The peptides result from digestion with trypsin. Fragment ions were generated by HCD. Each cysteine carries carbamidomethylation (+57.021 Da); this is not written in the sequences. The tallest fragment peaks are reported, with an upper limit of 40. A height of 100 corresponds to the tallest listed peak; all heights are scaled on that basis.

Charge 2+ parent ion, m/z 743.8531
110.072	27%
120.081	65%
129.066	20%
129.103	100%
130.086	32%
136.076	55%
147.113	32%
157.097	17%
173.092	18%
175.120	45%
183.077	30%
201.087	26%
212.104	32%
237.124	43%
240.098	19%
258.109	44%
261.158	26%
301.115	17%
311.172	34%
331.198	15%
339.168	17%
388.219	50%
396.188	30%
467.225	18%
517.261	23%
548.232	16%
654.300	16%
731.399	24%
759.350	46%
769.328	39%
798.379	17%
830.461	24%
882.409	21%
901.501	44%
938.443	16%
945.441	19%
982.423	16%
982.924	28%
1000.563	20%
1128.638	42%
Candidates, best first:
- AGGDQIFHLDGDNK (confidence 99%)
Mods: none
Cleavages seen: 7 of 13
Neutral mass: 1485.692 Da
Assigned peaks:
y(1)	147.113
y(2)	261.158
y(5)	548.232
y(7)	798.379
y(8)	945.441
b(2)	129.066
b(4)	301.115
y(1)-18	129.103
y(1)-17	130.086
imm H	110.072
imm F	120.081